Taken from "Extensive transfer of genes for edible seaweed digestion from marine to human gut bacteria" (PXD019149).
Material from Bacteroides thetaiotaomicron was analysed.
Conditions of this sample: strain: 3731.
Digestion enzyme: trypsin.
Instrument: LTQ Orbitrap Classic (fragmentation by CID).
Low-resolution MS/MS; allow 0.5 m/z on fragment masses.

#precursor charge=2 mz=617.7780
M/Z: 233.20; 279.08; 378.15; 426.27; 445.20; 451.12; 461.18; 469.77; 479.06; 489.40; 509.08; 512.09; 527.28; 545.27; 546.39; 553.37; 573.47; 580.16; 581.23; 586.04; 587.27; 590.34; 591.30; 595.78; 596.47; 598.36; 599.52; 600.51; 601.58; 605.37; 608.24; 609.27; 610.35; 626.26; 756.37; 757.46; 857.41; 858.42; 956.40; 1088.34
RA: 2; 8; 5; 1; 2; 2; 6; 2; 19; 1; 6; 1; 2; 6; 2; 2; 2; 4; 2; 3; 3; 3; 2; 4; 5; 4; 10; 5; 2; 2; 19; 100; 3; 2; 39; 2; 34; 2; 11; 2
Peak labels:
| m/z | ion |
|---|---|
| 609.27 | y5 |
| 756.37 | y6 |
| 857.41 | y7 |
| 956.40 | y8 |
| 279.08 | b2 |
| 378.15 | b3 |
| 626.26 | b5 |
| 527.28 | y9-H2O^2 |
| 461.18 | b4-H2O |
| 608.24 | b5-H2O |
| 598.36 | a5 |
| 479.06 | b4 or y8^2 |
| 610.35 | y5 13C |
| 757.46 | y6 13C |
| 858.42 | y7 13C |
Peptide: YDVTFPM(ox)M(ox)AK (near certain, 99%)
Mods: oxidation on M7 and oxidation on M8 | Mass error: +0.4 ppm | Intensity explained: 77% | Cleavages seen: 4 of 9 | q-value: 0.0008